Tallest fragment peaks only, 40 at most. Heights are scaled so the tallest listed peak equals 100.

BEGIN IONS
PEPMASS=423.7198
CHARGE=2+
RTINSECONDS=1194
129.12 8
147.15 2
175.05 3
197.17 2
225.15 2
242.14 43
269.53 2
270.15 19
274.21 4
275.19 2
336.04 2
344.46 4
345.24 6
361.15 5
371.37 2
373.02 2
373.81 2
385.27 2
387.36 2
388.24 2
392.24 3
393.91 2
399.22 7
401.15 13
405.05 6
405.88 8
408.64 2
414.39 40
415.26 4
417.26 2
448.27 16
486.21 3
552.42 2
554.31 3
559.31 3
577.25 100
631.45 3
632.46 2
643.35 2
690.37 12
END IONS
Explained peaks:
175.05 y1
361.15 y3
448.27 y4
577.25 y5
690.37 y6
270.15 b2
399.22 b3
486.21 b4
559.31 y5-H2O
129.12 a1
242.14 a2
414.39 prec-H2O++
Call: [+57.0215]-VLESGER, probability 0.85
Error: +0.9 ppm; Bonds covered: 5 of 6; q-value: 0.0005; Protein match: Co-chaperonin GroES (groES, P28599); Location: 47-53; Protein's organism: Bacillus subtilis; Neutral mass: 845.425 Da; Stretches of unproven order: G5-E6

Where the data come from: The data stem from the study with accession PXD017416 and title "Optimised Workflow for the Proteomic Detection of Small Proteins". Organism(s): Bacillus subtilis subsp. subtilis str. 168. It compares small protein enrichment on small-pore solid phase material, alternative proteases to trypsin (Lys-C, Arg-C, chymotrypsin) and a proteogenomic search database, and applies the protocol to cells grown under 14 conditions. Experimental condition: strain: 168 trp+; material: cells; extract: trypsin digest; method: LTQ Orbitrap Elite, CID. Digestion: trypsin. Fragmentation type: CID. Fragment tolerance: 0.5 m/z.